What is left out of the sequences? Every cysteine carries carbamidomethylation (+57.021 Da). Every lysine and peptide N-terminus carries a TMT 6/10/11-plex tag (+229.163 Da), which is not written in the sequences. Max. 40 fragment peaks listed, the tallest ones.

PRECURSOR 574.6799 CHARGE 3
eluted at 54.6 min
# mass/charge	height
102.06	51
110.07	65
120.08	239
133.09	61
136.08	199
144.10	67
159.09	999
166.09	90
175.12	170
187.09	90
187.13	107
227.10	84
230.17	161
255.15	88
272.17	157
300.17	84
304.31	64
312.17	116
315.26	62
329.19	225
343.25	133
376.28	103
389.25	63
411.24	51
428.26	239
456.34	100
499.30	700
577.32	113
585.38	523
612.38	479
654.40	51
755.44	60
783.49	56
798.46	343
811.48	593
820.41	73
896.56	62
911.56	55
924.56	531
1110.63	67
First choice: ILEPELWLAVGPR, probability 99%
Mods: only the fixed ones
Molecular formula: C79[13C]4H133N18[15N]O20
Precursor error: +5.8 ppm
Bond coverage: 11 of 12
Protein's organism: Rattus norvegicus
Explained peaks:
| m/z | ion |
|---|---|
| 175.12 | y1 |
| 272.17 | y2 |
| 329.19 | y3 |
| 428.26 | y4 |
| 499.30 | y5 |
| 612.38 | y6 |
| 798.46 | y7 |
| 343.25 | b1 |
| 456.34 | b2 |
| 585.38 | b3 |
| 811.48 | b5 |
| 924.56 | b6 |
| 1110.63 | b7 |
| 255.15 | y2-NH3 |
| 312.17 | y3-NH3 |
| 411.24 | y4-NH3 |
| 315.26 | a1 |
| 896.56 | a6 |
| 227.10 | internal-EP |
| 300.17 | internal-LW |
| 102.06 | imm(E) |
| 159.09 | imm(W) |
| 230.17 | whole tag |

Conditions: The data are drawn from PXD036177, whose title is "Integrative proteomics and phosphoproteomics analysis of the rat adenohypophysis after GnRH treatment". This one is from Rattus norvegicus. Conditions of this sample: material: adenohypophysis; multiplexed conditions: negative control and GnRH (gonadorelin) treated. Cleavage enzyme: trypsin. Acquisition details: instrument Q Exactive HF, fragmentation HCD.